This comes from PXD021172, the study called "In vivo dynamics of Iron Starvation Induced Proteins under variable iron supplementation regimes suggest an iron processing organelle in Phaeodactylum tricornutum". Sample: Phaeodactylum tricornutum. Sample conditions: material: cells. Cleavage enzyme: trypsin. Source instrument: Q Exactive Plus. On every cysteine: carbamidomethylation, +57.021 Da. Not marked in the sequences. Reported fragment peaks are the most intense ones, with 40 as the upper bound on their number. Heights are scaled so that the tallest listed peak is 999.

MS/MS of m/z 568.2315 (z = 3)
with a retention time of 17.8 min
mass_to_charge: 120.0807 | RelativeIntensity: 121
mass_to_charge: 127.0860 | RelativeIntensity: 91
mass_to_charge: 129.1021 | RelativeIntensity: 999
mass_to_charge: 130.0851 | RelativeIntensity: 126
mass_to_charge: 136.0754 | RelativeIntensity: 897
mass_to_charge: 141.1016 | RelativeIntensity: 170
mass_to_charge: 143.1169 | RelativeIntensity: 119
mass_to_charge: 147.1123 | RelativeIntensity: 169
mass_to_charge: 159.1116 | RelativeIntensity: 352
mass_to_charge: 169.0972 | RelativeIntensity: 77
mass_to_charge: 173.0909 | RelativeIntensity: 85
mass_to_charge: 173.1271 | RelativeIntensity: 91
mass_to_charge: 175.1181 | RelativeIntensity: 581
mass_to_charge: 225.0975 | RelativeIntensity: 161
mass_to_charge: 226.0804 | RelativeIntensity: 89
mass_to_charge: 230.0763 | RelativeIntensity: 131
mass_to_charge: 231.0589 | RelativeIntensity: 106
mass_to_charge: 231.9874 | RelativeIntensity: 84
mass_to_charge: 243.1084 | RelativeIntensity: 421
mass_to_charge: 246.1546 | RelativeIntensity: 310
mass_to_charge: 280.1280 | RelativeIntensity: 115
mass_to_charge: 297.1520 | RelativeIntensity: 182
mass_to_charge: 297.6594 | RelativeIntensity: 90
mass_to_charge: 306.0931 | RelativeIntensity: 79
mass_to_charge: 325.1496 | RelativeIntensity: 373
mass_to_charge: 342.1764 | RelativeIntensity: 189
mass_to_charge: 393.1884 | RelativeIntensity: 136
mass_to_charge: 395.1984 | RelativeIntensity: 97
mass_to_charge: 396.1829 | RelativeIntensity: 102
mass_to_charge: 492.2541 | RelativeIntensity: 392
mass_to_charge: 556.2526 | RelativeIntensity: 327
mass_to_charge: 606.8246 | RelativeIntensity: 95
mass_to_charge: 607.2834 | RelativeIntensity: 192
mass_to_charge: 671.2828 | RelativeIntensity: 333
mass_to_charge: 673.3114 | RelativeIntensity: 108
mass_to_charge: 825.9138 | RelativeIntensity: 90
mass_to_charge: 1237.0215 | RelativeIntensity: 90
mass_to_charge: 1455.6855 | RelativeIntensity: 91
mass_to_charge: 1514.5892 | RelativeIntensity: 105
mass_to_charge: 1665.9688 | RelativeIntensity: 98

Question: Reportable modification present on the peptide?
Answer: Yes - oxidation on M9 and oxidation on M12.

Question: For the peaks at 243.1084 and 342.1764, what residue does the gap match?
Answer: The residue matching the gap of 99.0680 is valine (V), residue mass 99.0684.

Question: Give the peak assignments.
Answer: y_1 at 175.1181, y_2 at 246.1546, y_3 at 393.1884, y_4 at 556.2526, y_5 at 671.2828, b_2 at 243.1084, b_3 at 342.1764, y_4-CH4SO at 492.2541, y_5-CH4SO at 607.2834, b_2-H2O at 225.0975, b_2-NH3 at 226.0804, b_3-NH3 at 325.1496, b_4-H2O at 395.1984, b_4-NH3 at 396.1829, internal-ND at 230.0763, internal-DD at 231.0589, Imm-Y at 136.0754

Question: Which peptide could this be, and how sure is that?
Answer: {"QNVAQNDDM(+15.99)DYM(+15.99)AR": 0.99}